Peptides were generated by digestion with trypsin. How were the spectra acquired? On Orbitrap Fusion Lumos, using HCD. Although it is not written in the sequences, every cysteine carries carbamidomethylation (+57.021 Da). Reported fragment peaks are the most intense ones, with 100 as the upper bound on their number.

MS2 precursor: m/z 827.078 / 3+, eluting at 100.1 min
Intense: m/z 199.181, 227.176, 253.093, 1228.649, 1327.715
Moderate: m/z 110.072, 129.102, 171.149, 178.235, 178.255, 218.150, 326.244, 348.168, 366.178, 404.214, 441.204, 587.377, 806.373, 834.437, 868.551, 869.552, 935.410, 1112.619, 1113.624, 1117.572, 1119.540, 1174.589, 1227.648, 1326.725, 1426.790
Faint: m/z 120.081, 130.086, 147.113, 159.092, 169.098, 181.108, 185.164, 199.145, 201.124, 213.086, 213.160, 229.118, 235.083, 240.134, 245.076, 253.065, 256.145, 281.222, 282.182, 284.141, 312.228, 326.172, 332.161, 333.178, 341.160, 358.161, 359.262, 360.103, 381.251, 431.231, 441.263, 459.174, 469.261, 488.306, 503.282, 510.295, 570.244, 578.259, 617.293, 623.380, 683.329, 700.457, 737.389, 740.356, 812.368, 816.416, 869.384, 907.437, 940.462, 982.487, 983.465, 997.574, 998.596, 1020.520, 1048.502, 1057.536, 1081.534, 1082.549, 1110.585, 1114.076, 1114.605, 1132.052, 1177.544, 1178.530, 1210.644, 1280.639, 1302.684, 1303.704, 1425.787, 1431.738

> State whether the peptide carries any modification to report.
No, none to report.

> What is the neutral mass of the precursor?
2478.212 Da, from (m/z − 1.00728) × 3.

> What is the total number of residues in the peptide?
Length: 22 residues.

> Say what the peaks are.
b2 (253.09) | y8 (834.44) | b3-H2O (348.17) | b3 (366.18) | imm H (110.07) | y1-H2O (129.10) | y11 (1174.59) | y2 (218.15) | b8 (935.41) | y10 (1117.57) | b7 (806.37) | y4 (404.21) | y1 (147.11) | y19^2+ (1057.54) | b10 (1177.54) | y9 (1020.52) | y12 (1302.68) | b5 (578.26) | int. PDLDE (570.24) | y5 (503.28) | int. PSFVAD (617.29) | y1-NH3 (130.09) | y3 (333.18) | b9 (1048.50) | int. DIP (326.17) | int. PDLDEL (683.33) | int. LDE (358.16) | int. KGPW (469.26) | b2-H2O (235.08) | y13 (1431.74) | imm W (159.09) | imm F (120.08) | y7 (737.39) | int. PSFV (431.23) | y8-H2O (816.42) | int. GPW (341.16) | int. PSF (332.16) | y2-NH3 (201.12) | y20^2+ (1114.08)

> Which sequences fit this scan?
1. HDIPDLDELEKGPWPSFVADAK (prob. 99%)
Looks chimeric with: ILVVDDEPAIVELVK (2+), giving b2 (227.18) | b3 (326.24) | y4 (488.31) | y5 (587.38) | y8 (868.55) | y10 (1112.62) | y11 (1227.65) | y12 (1326.73) | y13 (1425.79)